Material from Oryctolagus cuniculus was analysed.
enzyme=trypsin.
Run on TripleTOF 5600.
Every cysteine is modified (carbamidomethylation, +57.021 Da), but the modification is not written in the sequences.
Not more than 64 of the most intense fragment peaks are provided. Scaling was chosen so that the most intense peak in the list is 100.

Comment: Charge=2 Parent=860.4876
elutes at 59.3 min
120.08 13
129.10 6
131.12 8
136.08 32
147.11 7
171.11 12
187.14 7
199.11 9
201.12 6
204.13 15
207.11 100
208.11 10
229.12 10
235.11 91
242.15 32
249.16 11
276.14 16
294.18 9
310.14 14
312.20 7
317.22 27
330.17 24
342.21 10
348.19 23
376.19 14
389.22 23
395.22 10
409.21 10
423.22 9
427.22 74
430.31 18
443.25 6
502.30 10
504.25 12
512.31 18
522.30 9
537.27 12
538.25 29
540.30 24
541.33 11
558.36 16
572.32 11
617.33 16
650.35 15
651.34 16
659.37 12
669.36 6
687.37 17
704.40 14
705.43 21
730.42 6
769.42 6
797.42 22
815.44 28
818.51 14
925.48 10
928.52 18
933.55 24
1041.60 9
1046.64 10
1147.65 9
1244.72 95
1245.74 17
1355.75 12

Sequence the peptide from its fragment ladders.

The precursor appears at m/z 860.4876 with charge 2+; its neutral mass is 1718.961 Da.

With water plus a proton (19.018) as the starting point, the y ladder from the C-terminus reads:
y1 147.11: +128.09 = K
y2 204.13: +57.02 = G
y3 317.22: +113.09 = L/I
y4 430.31: +113.09 = L/I
y5 558.36: +128.05 = Q
y6 705.43: +147.07 = F
y7 818.51: +113.08 = L/I
y8 933.55: +115.04 = D
y9 1046.64: +113.09 = L/I
y? 1244.72: +198.08 = a gap of unknown composition
Step from the last y ion to MH+: 475.25 = a gap of unknown composition

b series from the N-terminal end, starting value H+ (1.007):
b2 235.11: +234.10 = a gap, perhaps A + Y, or F + S, or H + P
b3 348.19: +113.08 = L/I

Across the two ladders, b 348.19 to the complement of y 1244.72: 128.07 = Q

Partial sequence: {234.10}LQ{198.08}LDLFQLLGK. Leu and Ile weigh the same, so both are written L.

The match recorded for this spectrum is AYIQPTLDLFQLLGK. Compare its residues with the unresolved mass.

AY weighs 234.100, for the gap of 234.10.
PT weighs 198.100, for the gap of 198.08.
Total: 1718.961 Da calculated, 1718.961 Da from the precursor.

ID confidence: high, 99%
Peak assignments: 147.11 y1, 204.13 y2, 317.22 y3, 430.31 y4, 558.36 y5, 705.43 y6, 818.51 y7, 933.55 y8, 1046.64 y9, 1147.65 y10, 1244.72 y11, 235.11 b2, 348.19 b3, 129.10 y1-H2O, 541.33 y5-NH3, 1355.75 y12-NH3, 769.42 b7-H2O, 207.11 a2, 201.12 internal LD-CO, 229.12 internal LD, 242.15 internal IQ, 276.14 internal FQ, 330.17 internal TLD, 376.19 internal DLF, 389.22 internal LFQ, 427.22 internal PTLD, 443.25 internal TLDL, 502.30 internal LFQL, 504.25 internal DLFQ, 540.30 internal PTLDL, 120.08 F immonium, 136.08 Y immonium